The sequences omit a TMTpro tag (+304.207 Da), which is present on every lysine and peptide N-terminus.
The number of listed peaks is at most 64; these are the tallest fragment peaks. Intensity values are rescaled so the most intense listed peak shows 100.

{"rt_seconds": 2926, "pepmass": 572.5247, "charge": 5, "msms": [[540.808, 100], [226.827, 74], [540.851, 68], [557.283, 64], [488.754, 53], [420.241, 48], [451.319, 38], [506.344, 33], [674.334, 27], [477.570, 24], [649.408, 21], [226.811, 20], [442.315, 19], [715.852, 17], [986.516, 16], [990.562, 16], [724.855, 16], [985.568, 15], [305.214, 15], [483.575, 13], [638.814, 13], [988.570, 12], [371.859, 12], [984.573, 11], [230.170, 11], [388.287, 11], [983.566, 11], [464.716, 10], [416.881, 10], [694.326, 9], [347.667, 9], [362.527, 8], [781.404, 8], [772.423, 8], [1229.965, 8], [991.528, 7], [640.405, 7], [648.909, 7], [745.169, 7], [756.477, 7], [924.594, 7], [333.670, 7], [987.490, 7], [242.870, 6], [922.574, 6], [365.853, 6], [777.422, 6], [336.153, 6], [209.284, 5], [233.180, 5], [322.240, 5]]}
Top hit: DLRDGDHYATLNTAQKK, probability 99%
Mass error: +0.1 ppm; Explained intensity: 46%; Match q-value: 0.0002; Measured neutral mass: 2857.587 Da; Order not fixed by the main ion series: L2-D6, N12-A14
Annotation: [(451.319, "y1"), (442.315, "y2 2+"), (506.344, "y3 2+"), (649.408, "y6 2+"), (756.477, "y8 2+"), (420.241, "b1"), (488.754, "b6 2+"), (557.283, "b7 2+"), (371.859, "b7 3+"), (638.814, "b8 2+"), (674.334, "b9 2+"), (724.855, "b10 2+"), (483.575, "b10 3+"), (781.404, "b11 2+"), (640.405, "y6-H2O 2+"), (990.562, "y12-H2O 2+"), (715.852, "b10-H2O 2+"), (336.153, "int(YAT)"), (305.214, "cleaved tag")]

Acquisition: enzyme=trypsin. Instrument used: Orbitrap Fusion Lumos.